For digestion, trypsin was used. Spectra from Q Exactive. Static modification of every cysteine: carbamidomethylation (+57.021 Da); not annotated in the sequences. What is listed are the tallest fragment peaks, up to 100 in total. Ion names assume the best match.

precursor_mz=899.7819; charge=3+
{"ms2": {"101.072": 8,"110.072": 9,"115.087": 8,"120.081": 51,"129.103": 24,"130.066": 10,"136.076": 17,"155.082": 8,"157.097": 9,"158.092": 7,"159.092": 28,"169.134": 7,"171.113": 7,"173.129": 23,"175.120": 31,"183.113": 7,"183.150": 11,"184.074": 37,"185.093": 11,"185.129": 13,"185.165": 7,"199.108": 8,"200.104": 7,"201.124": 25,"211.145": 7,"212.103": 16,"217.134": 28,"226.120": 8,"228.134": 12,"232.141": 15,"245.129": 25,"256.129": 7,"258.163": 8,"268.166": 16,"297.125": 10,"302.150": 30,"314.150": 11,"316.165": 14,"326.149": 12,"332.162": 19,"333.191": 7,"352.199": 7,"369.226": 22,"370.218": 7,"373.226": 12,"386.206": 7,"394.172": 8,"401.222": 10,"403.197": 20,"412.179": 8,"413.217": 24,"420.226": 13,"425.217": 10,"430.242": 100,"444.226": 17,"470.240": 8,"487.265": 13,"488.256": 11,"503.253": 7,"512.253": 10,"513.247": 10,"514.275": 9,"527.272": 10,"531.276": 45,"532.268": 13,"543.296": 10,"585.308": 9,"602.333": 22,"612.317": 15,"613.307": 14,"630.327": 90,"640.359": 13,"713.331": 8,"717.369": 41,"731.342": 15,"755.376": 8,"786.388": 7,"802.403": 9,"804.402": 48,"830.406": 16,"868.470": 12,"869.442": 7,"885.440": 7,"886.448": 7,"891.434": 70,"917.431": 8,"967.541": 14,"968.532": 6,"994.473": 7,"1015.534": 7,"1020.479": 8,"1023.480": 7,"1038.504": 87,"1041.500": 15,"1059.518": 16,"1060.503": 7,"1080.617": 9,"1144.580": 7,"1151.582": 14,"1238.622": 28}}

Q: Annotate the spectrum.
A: y1 = 175.120; y2 = 232.141; y3 = 333.191; y4 = 430.242; y6 = 717.369; y7 = 804.402; y8 = 891.434; y9 = 1038.504; y10 = 1151.582; y11 = 1238.622; b2 = 185.093; b3 = 332.162; b4 = 403.197; b6 = 630.327; b11 = 1059.518; y1-NH3 = 158.092; y3-NH3 = 316.165; y4-NH3 = 413.217; y7-H2O = 786.388; b3-H2O = 314.150; b5-H2O = 513.247; b6-H2O = 612.317; b11-H2O = 1041.500; a2 = 157.097; a6 = 602.333; int. PG = 155.082; int. TP-CO = 171.113; int. SI-CO = 173.129; int. SI-H2O = 183.113; int. TP = 199.108; int. AQ = 200.104; int. SI = 201.124; int. PF-CO = 217.134; int. QV = 228.134; int. PF = 245.129; int. PGT = 256.129; int. PFG = 302.150; int. PFGV = 401.222; int. PFAQ = 444.226; int. PFAQV = 543.296; imm Q = 101.072; imm F = 120.081; imm W = 159.092

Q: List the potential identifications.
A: SPFAQVPGTSSPFGVSIFSSWTPTGR [0.99]

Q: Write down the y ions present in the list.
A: y1, y2, y3, y4, y6, y7, y8, y9, y10 and y11.

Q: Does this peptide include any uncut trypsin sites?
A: None present.

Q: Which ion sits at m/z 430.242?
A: At m/z 430.242 the ion is y4, which denotes the last 4 residues (PTGR), charge 1+.